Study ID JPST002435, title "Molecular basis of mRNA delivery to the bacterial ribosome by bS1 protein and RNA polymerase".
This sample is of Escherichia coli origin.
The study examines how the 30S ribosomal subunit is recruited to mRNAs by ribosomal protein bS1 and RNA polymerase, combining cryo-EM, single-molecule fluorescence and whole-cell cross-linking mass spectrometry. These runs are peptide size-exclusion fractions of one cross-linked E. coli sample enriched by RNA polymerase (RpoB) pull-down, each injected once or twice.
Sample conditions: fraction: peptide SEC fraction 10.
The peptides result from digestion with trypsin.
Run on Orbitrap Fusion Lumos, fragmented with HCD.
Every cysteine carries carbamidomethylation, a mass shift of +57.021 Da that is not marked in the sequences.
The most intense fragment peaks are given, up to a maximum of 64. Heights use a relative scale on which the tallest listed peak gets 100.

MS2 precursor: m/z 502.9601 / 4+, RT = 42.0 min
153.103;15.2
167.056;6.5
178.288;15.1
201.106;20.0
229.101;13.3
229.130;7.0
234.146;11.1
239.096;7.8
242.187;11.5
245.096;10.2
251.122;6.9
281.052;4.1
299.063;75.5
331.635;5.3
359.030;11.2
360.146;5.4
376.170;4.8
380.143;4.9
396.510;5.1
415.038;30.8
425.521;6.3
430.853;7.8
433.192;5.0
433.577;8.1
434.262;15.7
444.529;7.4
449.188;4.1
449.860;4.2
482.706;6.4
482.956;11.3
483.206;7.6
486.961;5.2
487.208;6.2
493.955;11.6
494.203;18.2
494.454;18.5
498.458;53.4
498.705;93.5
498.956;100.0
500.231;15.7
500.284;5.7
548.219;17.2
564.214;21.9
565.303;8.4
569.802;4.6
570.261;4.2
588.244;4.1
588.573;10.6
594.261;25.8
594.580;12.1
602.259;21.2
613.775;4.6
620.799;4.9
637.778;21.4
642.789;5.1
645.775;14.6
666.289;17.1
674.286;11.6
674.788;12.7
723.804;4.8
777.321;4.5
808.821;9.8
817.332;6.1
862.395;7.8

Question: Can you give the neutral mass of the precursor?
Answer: The calculation (m/z − 1.00728) × 4 returns 2007.811 Da.

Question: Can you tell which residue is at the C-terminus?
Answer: Lysine (K).

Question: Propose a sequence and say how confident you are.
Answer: PMFGDNGSGM[Oxidation]HCHMSLSK
P(correct): 0.99
Next best: none

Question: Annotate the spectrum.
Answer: 234.146 -> y2+; 434.262 -> y4+; 565.303 -> y5+; 862.395 -> y7+; 500.231 -> y8++; 602.259 -> y10++; 645.775 -> y11++; 430.853 -> y11+++; 674.286 -> y12++; 449.860 -> y12+++; 817.332 -> y15++; 229.101 -> b2+; 376.170 -> b3+; 433.192 -> b4+; 548.219 -> b5+; 570.261 -> y10-CH4SO++; 613.775 -> y11-CH4SO++; 808.821 -> y15-NH3++; 201.106 -> a2+; 486.961 -> precursor-CH4SO++++; 498.458 -> precursor-H2O++++; 498.705 -> precursor-NH3++++; 487.208 -> precursor-CH4SO++++ M+1; 498.956 -> precursor-NH3++++ M+1; 674.788 -> y12++ M+1